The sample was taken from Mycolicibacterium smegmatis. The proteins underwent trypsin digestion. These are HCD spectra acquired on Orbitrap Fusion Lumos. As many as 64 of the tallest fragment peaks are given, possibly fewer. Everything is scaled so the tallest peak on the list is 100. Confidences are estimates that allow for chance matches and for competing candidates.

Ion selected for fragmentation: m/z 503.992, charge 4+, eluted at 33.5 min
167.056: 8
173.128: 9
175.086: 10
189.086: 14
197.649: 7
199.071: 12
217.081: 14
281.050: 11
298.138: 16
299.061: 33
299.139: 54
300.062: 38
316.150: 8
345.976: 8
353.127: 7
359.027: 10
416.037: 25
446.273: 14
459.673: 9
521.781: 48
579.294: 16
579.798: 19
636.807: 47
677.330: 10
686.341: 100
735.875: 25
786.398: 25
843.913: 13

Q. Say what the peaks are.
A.
* 446.273 = y4
* 521.781 = y9^2
* 579.294 = y10^2
* 636.807 = y11^2
* 686.341 = y12^2
* 735.875 = y13^2
* 786.398 = y14^2
* 843.913 = y15^2
* 677.330 = y12-18^2
* 299.139 = a2
* 189.086 = int. DT-28
* 199.071 = int. DT-18
* 217.081 = int. DT
* 298.138 = int. DTV-18
* 316.150 = int. DTV
* 579.798 = y10^2 M+1

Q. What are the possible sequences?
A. {"YYDTVVDDARHTMTVAR": "99%"}

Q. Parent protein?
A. Glycerol-3-phosphate dehydrogenase (MSMEG_1736, A0QT70), residues 175 to 191.